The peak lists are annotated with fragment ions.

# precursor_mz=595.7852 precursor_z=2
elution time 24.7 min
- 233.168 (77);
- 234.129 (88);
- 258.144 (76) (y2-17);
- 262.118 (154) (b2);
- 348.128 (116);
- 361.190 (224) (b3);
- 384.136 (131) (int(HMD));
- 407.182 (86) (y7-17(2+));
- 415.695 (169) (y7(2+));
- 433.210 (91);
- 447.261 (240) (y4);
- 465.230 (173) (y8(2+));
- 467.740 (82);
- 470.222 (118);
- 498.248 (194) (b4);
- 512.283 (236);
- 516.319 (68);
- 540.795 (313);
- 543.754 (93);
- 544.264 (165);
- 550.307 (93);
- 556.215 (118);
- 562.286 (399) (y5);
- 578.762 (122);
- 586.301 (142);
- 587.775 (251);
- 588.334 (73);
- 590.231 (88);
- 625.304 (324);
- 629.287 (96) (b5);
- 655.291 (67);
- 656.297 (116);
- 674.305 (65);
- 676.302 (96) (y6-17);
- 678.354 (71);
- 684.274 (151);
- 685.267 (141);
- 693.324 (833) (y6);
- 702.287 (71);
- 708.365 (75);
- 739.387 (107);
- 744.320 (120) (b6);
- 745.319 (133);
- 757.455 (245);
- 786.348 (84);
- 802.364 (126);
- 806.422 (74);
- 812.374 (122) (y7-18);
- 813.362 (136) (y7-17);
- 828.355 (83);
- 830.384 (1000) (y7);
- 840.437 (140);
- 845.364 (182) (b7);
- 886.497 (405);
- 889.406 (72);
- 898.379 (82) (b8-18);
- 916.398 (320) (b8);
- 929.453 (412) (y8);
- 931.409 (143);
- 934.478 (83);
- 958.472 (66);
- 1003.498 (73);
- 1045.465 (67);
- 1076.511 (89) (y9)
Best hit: NFVHMDTAQK (prob. 0.99)
Elemental formula: C51H79N15O16S | Calculated mass: 1189.5550 Da | Mass error: +0.7 ppm | Explained intensity: 50% | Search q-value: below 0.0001 | From protein: Calcium/calmodulin-dependent protein kinase type IV (CAMK4, Q16566) | Location: 306-315 | Organism: Homo sapiens | Neutral mass: 1189.556 Da

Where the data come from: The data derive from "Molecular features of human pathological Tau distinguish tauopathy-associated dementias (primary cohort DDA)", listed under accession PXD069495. The specimen is from Homo sapiens. Recorded for this sample: material: cerebral cortex; clinical group: chronic traumatic encephalopathy; extract: sarkosyl-insoluble fraction. Digestion enzyme: trypsin. Spectrometer: timsTOF Pro.